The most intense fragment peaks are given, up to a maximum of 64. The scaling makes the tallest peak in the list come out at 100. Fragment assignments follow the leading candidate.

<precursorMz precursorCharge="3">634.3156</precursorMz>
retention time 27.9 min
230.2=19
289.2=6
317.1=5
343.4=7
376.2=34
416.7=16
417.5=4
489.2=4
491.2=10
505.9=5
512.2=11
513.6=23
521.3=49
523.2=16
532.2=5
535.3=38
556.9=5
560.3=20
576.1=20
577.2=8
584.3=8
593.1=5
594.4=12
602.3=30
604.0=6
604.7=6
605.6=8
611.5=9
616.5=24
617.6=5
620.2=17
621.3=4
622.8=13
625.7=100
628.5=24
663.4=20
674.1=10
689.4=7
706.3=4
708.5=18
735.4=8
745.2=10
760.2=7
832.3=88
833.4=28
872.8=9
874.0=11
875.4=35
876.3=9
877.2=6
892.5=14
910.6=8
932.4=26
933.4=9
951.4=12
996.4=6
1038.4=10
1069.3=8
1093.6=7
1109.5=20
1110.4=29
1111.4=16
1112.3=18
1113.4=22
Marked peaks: 376.2 is y1 +K[TMT6plex], 491.2 is y2 +D, 620.2 is y3 +E, 735.4 is y4 +D, 832.3 is y5 +P, 416.7 is y5++, 513.6 is y7++ +GH, 663.4 is y10++ +LAD, 317.1 is b1 +[TMT6plex]-S, 576.1 is b4 +SGD, 689.4 is b5 +L, 760.2 is b6 +A, 875.4 is b7 +D, 932.4 is b8 +G, 535.3 is b9++ +H, 951.4 is y6-H2O, 628.5 is precursor-H2O+++, 577.2 is b4 M+1, 621.3 is y3 M+1, 833.4 is y5 M+1, 876.3 is b7 M+1, 933.4 is b8 M+1
Candidate sequences:
- [TMT6plex]-SSGDLADGHPDEDK[TMT6plex] 0.99
Mods: a TMT 6/10/11-plex tag on the N-terminus and a TMT 6/10/11-plex tag on K14 | Chemical formula: C73[13C]8H127N19[15N]2O31 | Monoisotopic mass: 1899.9216 Da | Precursor error: +1.8 ppm | Backbone bonds with an ion: 11 of 13 | Source protein: Transmembrane protein 278 (Tmem278, Q3TYP4) | Location: 154-167

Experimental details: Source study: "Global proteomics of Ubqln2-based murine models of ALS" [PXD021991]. Species listed for the study: Homo sapiens and Mus musculus. Conditions of this sample: material: hippocampus; tmt channels: Ubqln2 knockout and wild type littermates mixed; method: TMT10-plex SPS-MS3, Orbitrap Fusion; fraction: 4. Enzyme used for proteolysis: trypsin. Which fragmentation method? CID. MS2 resolution: low (0.5 m/z tolerance).